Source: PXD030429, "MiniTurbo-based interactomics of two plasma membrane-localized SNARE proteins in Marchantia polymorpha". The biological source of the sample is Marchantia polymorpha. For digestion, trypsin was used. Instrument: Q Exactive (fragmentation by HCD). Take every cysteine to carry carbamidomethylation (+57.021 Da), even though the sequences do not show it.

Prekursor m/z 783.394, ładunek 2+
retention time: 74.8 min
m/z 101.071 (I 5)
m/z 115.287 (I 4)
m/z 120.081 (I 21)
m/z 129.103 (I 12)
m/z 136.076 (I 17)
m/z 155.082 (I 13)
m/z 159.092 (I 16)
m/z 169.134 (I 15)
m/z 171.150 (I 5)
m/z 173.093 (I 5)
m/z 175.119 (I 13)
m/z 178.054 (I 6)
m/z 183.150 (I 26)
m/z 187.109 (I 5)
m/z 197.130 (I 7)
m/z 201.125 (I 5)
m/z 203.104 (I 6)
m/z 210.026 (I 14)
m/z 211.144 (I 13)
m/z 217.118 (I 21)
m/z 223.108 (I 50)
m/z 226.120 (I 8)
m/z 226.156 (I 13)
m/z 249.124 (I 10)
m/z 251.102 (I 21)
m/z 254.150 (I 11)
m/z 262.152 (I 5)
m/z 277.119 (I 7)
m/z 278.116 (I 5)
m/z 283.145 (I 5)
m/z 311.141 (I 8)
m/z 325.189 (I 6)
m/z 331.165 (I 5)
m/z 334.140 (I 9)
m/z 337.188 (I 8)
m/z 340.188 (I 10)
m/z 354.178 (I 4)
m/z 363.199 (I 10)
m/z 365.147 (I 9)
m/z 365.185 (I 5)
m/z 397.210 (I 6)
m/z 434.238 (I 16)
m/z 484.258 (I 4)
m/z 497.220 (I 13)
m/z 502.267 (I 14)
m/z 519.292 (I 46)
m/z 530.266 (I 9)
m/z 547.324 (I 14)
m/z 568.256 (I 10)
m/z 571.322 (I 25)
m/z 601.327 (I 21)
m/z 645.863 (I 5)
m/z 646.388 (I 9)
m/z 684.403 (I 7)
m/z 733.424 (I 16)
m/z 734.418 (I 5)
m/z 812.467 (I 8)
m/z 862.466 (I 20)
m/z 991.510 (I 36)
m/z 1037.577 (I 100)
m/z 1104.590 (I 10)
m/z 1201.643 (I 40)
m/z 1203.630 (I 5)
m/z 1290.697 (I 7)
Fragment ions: a2 = 223.11, y11 = 1201.64, y9 = 991.51, b2 = 251.10, y11 2+ = 601.33, y8 = 862.47, imm Y = 136.08, y7 = 733.42, y4 = 434.24, y5 = 547.32, y1 = 175.12, y3 = 363.20, y10 = 1104.59, int. PIE = 340.19, b3 = 365.15, y6 = 646.39, int. NPI = 325.19, y2 = 262.15
Candidate sequences:
1. SYNPIEESVLATSR - 0.99
Modifications: none
Calculated mass: 1564.7733 Da
Cleavages seen: 12 of 13
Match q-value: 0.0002
Order not fixed by the main ion series: S1-Y2
Likely co-fragmented peptide: FEGPVPQQLPLGER/2 at m/z 783.92, with b2 = 277.12, b3 = 334.14, b5 = 530.27, y5 = 571.32, y6 = 684.40, y7 = 812.47, y9 = 1037.58